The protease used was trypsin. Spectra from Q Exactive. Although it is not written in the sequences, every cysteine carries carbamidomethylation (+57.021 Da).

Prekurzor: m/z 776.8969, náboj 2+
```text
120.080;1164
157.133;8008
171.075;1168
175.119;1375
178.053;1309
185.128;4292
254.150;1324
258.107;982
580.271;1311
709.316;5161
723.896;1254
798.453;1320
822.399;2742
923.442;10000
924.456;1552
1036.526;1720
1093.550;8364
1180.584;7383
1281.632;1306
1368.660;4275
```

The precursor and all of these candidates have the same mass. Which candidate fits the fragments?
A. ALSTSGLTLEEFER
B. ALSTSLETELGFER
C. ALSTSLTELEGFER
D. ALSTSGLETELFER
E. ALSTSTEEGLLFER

The answer is A, ALSTSGLTLEEFER. Matched b and y ions per candidate: 11 for A, 6 for B, 6 for C, 8 for D and 6 for E.

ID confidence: high, 99%
Fragment assignments: 175.119 y1; 580.271 y4; 709.316 y5; 822.399 y6; 923.442 y7; 1036.526 y8; 1093.550 y9; 1180.584 y10; 1281.632 y11; 1368.660 y12; 185.128 b2; 254.150 b3-H2O; 157.133 a2; 120.080 imm. F